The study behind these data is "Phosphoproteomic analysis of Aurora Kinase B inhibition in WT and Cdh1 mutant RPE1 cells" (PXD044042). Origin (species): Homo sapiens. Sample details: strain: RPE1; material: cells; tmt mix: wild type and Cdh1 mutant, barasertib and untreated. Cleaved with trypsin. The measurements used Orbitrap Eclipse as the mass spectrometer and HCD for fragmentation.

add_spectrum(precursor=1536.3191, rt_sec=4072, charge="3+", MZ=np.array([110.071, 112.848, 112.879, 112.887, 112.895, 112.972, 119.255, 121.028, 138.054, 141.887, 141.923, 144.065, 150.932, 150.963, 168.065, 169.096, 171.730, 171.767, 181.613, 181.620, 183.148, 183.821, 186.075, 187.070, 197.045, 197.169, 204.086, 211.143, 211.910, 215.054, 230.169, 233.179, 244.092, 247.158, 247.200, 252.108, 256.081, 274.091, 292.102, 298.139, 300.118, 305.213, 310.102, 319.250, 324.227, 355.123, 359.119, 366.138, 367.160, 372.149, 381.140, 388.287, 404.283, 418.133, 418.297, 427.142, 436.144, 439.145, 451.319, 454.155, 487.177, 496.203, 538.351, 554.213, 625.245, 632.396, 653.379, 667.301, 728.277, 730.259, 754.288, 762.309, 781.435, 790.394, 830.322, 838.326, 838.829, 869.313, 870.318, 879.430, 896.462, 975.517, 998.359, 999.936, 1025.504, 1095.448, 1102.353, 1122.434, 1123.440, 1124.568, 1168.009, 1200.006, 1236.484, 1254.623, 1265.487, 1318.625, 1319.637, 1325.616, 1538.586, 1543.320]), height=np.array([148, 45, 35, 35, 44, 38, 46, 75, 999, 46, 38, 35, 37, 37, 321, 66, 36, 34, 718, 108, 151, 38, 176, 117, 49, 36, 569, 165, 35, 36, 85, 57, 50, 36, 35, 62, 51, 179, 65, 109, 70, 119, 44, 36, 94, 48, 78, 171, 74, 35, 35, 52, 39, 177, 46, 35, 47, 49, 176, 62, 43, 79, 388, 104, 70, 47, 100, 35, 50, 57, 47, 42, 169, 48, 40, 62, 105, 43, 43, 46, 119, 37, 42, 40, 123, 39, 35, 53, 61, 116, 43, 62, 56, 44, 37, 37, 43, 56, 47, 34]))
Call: (+42.01)-AGEGDQQDAAHNMGNHLPLLPAES(+79.97)EEEDEM(+15.99)EVEDQDSK(+304.21)
Chance of being right: 0.90
Not ruled out: n/a
Mods: acetylation on the N-terminus, phosphorylation on S24, oxidation on M30 and a TMTpro tag on K38; Molecular formula: C178[13C]7H286N49[15N]2O80PS2; Bonds covered: 14 of 37; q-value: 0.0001; Protein: Protein cereblon (CRBN, Q96SW2); Residues: 2-39; Residues whose order the peaks leave open: A1-E3, G4-Q7, D8-H11, M13-N15, L17-L19, L20-E31
Interpreted peaks: y1 451.319, y2 538.351, y3 653.379, y4 781.435, y5 896.462, y6 1025.504, y7 1124.568, b3 300.118, b7 728.277, b11 1122.434, b12 1236.484, b15 1538.586, b16^2 838.326, b19^2 999.936, y5-17 879.430, b5-18 454.155, immonium H 110.071, whole tag 305.213, b16^2 isotope 838.829, b11 isotope 1123.440